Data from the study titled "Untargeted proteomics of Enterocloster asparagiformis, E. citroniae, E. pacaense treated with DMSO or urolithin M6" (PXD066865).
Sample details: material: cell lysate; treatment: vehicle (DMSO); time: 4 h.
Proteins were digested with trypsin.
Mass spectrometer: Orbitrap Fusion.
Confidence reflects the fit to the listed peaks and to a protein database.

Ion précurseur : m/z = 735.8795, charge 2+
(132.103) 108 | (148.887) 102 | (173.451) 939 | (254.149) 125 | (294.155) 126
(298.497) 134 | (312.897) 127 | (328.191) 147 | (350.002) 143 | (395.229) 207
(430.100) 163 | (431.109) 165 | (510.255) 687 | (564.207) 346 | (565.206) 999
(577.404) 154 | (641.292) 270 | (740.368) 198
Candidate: (-17.03)-QAVLDMVADINSVL - uncertain / (-17.03)-QAVIDMVADINSVL - uncertain
The I/L forms fit the peaks equally well.
Peak labels under the best match: [(132.10, "y1"), (254.15, "a3"), (395.23, "b4"), (510.26, "b5"), (641.29, "b6"), (740.37, "b7")]